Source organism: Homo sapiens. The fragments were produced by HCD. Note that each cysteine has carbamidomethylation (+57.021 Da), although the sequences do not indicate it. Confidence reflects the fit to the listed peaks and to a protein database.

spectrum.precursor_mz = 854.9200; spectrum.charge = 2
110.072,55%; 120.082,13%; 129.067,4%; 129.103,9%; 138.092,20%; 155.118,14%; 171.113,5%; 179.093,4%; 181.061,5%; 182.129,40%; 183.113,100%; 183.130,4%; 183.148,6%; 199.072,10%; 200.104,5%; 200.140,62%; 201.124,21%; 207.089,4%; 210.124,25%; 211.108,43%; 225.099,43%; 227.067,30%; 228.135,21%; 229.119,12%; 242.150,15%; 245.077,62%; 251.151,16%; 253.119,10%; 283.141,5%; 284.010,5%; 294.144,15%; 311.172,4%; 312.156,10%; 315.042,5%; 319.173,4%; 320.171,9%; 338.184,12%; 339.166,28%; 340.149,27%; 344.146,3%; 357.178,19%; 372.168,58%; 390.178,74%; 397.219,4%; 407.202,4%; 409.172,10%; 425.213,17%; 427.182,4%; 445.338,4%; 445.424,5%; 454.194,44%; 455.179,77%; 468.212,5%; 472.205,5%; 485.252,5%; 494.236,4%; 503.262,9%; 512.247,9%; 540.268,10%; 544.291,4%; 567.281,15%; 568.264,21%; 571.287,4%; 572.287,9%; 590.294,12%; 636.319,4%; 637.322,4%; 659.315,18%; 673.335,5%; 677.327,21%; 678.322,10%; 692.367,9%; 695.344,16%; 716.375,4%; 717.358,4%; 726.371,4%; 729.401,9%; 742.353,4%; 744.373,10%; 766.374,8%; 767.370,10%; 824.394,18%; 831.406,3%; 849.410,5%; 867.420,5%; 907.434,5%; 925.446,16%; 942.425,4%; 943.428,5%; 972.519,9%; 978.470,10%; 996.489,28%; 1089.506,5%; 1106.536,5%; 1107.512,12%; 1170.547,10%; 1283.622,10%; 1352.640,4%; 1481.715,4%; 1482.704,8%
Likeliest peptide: QVEDLQATFSSIHSF
Chance of being right: 0.90
Modified residues: none
Elemental formula: C76H113N19O26
Calculated mass: 1707.8104 Da
Precursor error: +8.8 ppm
Bonds covered: 11 of 14
Taxon: Homo sapiens
Fragment ions: 110.07 (Imm-H) | 120.08 (Imm-F) | 183.11 (int. SI-H2O) | 200.10 (int. QA) | 200.14 (a2+) | 201.12 (int. SI) | 207.09 (int. HS-H2O) | 210.12 (b2-H2O+) | 211.11 (b2-NH3+) | 225.10 (int. HS) | 227.07 (int. ED-H2O) | 228.14 (b2+) | 229.12 (int. VE) | 242.15 (int. LQ) | 245.08 (int. ED) | 251.15 (int. IH) | 253.12 (y2+) | 320.17 (int. SIH-H2O) | 338.18 (int. SIH) | 339.17 (b3-H2O+) | 340.15 (b3-NH3+) | 344.15 (int. VED) | 357.18 (b3+) | 372.17 (y3-H2O+) | 390.18 (y3+) | 425.21 (int. SSIH) | 454.19 (b4-H2O+) | 455.18 (b4-NH3+) | 472.21 (b4+) | 485.25 (y4-H2O+) | 503.26 (y4+) | 567.28 (b5-H2O+) | 568.26 (b5-NH3+) | 572.29 (y5-H2O+) | 590.29 (y5+) | 659.32 (y6-H2O+) | 677.33 (y6+) | 695.34 (b6-H2O+) | 766.37 (b7-H2O+) | 824.39 (y7+) | 867.42 (b8-H2O+) | 907.43 (y8-H2O+) | 925.45 (y8+) | 978.47 (y9-H2O+) | 996.49 (y9+) | 1106.54 (y10-H2O+) | 1107.51 (y10-NH3+) | 1352.64 (y12+)